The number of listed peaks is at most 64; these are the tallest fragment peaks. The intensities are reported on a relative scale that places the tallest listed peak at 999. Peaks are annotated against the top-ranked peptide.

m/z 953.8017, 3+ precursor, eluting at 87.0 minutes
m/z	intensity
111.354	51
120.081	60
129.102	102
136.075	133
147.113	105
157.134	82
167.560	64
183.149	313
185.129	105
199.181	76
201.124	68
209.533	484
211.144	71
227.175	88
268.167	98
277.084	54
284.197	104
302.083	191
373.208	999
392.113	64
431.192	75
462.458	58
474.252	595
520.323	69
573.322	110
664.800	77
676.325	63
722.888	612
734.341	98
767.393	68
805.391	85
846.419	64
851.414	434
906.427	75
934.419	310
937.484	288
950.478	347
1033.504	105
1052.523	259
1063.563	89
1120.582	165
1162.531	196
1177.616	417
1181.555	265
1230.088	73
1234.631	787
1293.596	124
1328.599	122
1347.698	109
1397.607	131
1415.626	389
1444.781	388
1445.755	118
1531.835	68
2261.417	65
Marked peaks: 147.113 = y1, 373.208 = y3, 474.252 = y4, 573.322 = y5, 851.414 = y7, 950.478 = y8, 1063.563 = y9, 1120.582 = y10, 1177.616 = y11, 1234.631 = y12, 1347.698 = y13, 1444.781 = y14, 722.888 = y14²⁺, 185.129 = b2, 284.197 = b3, 520.323 = b5, 767.393 = b7, 937.484 = b9, 1052.523 = b10, 1181.555 = b11, 1328.599 = b12, 664.800 = b12²⁺, 1415.626 = b13, 129.102 = y1-H2O, 1397.607 = b13-H2O, 157.134 = a2, 183.149 = int(PL-CO), 201.124 = int(VT), 211.144 = int(PL), 268.167 = int(PLG), 277.084 = int(EM[Oxidation]), 392.113 = int(DEM[Oxidation]), 136.075 = Imm-Y
What it could be:
  ALVVHSC[Carbamidomethyl]GLDEM[Oxidation]SPLGGGLVYDVTPEK (near certain)
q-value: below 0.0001
Precursor neutral mass: 2858.383 Da
Order taken from the database: A1-L2, V4-H5, S6-C7, G8-L9, Y21-D22, P25-E26

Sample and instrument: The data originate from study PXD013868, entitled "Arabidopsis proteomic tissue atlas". Organism: Arabidopsis thaliana. Proteins were digested with trypsin. Instrument: Q Exactive HF (fragmentation by HCD).